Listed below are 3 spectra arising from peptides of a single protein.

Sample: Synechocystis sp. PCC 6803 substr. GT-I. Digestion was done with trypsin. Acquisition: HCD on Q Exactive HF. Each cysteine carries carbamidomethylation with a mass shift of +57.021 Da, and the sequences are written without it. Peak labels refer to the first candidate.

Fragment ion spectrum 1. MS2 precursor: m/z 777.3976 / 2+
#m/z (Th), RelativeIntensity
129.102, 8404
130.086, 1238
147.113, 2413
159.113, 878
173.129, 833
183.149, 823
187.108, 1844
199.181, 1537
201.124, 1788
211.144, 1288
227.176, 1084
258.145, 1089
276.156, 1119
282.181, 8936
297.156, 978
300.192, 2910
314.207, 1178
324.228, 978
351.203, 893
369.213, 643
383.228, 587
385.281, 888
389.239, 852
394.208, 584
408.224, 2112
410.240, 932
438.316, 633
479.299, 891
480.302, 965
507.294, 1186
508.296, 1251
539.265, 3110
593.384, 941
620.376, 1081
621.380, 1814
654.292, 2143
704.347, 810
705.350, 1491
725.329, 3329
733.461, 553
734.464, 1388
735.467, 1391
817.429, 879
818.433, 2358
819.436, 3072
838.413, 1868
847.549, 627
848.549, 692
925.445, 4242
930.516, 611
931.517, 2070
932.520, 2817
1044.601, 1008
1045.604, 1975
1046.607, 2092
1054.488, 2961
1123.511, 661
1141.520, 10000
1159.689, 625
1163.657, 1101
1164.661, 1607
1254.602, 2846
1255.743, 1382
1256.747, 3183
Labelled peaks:
- 1141.520: y11+
- 282.181: b3-H2O+
- 129.102: y1-H2O+
- 925.445: y9+
- 725.329: y7+
- 539.265: y5+
- 1054.488: y10+
- 300.192: b3+
- 1254.602: y12+
- 147.113: y1+
- 654.292: y6+
- 408.224: y4+
- 838.413: y8+
- 187.108: b2+
- 201.124: int SL
- 199.181: int LL-CO
- 130.086: y1-NH3+
- 314.207: int SLL
- 227.176: int LL
- 351.203: y3+
- 159.113: a2+
- 173.129: int SL-CO
- 1123.511: y11-H2O+
Proposed peptide: VSLLSESLADMGGFK
How sure: very strong, 99%

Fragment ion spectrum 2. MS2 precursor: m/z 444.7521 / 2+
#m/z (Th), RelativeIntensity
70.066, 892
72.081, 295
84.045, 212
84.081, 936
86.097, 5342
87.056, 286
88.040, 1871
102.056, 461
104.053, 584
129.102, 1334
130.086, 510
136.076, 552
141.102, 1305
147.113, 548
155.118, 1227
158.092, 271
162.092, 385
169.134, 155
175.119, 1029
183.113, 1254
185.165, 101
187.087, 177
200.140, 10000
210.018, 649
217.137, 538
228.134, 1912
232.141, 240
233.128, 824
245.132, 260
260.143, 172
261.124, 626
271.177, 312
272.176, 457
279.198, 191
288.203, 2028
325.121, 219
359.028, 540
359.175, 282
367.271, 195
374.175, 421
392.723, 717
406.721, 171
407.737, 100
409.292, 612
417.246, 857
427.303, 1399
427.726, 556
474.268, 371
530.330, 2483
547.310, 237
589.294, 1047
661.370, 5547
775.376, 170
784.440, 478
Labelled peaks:
- 200.140: a2+
- 661.370: y5+
- 86.097: Imm-L/I
- 530.330: y4+
- 288.203: y2+
- 228.134: b2+
- 175.119: y1+
- 417.246: y3+
- 104.053: Imm-M
- 217.137: int IM-CO
- 102.056: Imm-E
- 374.175: int MLE
- 271.177: y2-NH3+
- 87.056: a1+
- 359.175: b3+
- 158.092: y1-NH3+
- 245.132: int IM
- 84.045: Imm-E-H2O
Proposed peptide: NIMLEIR
How sure: very strong, 99%

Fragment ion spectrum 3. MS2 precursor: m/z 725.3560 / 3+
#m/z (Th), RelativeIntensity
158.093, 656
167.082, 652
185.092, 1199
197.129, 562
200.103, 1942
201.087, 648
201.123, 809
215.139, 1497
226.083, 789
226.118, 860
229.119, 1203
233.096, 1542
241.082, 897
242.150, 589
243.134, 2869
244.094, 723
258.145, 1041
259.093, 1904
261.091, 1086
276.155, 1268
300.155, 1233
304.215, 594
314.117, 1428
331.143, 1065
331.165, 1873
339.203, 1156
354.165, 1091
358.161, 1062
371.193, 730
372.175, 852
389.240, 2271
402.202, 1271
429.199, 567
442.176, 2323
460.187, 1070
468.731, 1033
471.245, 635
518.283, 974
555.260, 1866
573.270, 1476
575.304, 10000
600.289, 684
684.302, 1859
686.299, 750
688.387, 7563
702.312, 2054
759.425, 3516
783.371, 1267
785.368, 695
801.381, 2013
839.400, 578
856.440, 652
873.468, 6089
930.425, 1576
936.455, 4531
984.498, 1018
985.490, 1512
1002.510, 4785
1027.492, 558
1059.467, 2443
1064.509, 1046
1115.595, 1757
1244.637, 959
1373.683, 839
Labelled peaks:
- 575.304: y5+
- 688.387: y6+
- 873.468: y8+
- 1002.510: y9+
- 759.425: y7+
- 243.134: int LE
- 1059.467: b9+
- 442.176: b4-H2O+
- 389.240: y3+
- 702.312: b6+
- 801.381: b7+
- 200.103: int AQ
- 259.093: int EE
- 555.260: b5-H2O+
- 684.302: b6-H2O+
- 1115.595: y10+
- 930.425: b8+
- 233.096: a2+
- 985.490: y9-NH3+
- 215.139: int LE-CO
- 573.270: b5+
- 314.117: b3-H2O+
- 276.155: y2+
- 783.371: b7-H2O+
- 300.155: int IGE
- 229.119: int EV
- 354.165: int EEL-H2O
- 261.091: b2+
- 460.187: b4+
- 331.143: int MAQ
- 358.161: int EVE
- 258.145: y2-H2O+
- 984.498: y9-H2O+
- 518.283: y4+
- 1244.637: y11+
- 241.082: int EE-H2O
- 372.175: int EEL
- 1373.683: y12+
- 201.123: int EV-CO
- 226.083: int EN-H2O
- 371.193: int QLE
- 244.094: int EN
- 856.440: y8-NH3+
- 471.245: int LEVE
- 242.150: int QL
- 429.199: int GELE
Proposed peptide: EMAQLEVEELENAIGELEK
How sure: very strong, 99%

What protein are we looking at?
Peptide chain release factor 1 (prfA, P74707).

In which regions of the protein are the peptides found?
EMAQLEVEELENAIGELEK (81-99), NIMLEIR (115-121), VSLLSESLADMGGFK (151-165).

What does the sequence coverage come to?
41 of the 365 residues, or 11%.